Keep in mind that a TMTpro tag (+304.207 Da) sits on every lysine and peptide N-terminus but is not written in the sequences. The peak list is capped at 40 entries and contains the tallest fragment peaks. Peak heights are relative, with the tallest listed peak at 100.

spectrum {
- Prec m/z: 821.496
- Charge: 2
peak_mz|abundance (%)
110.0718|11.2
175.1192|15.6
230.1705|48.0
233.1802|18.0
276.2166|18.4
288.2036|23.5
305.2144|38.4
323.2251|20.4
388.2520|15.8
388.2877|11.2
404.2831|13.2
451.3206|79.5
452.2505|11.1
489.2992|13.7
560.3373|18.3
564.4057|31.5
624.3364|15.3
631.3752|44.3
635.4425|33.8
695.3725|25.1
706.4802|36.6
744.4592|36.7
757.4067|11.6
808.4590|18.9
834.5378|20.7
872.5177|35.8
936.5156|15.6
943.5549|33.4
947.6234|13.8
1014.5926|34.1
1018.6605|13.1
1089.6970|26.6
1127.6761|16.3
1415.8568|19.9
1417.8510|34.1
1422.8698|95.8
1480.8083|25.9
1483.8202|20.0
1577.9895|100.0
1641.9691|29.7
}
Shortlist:
* M[Oxidation]TAALQAALK (near certain, 99%)
Mods: oxidation on M1; Elemental formula: C60[13C]14H130N14[15N]4O20S; Theoretical neutral mass: 1640.9781 Da; Source protein: Actin-related protein 2/3 complex subunit 5 (ARPC5, O15511); Protein's organism: Homo sapiens; Measured neutral mass: 1640.977 Da
Fragment ions:
305.2144	intact tag
451.3206	y1+
452.2505	b1+
489.2992	b2-CH4SO+
560.3373	b3-CH4SO+
564.4057	y2+
624.3364	b3+
631.3752	b4-CH4SO+
635.4425	y3+
695.3725	b4+
706.4802	y4+
744.4592	b5-CH4SO+
808.4590	b5+
834.5378	y5+
872.5177	b6-CH4SO+
936.5156	b6+
943.5549	b7-CH4SO+
947.6234	y6+
1014.5926	b8-CH4SO+
1018.6605	y7+
1089.6970	y8+
1127.6761	b9-CH4SO+

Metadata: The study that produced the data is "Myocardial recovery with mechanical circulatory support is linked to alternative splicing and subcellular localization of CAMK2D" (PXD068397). Origin (species): Homo sapiens. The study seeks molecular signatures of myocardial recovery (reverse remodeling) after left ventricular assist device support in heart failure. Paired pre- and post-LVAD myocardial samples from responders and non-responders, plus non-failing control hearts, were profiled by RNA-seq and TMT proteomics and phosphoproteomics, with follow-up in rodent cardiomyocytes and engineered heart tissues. Proteolysis was carried out with trypsin. The mass spectrometer was Q Exactive HF-X. The peak lists were processed by MaxQuant, which moves fragments of known charge to their 1+ m/z.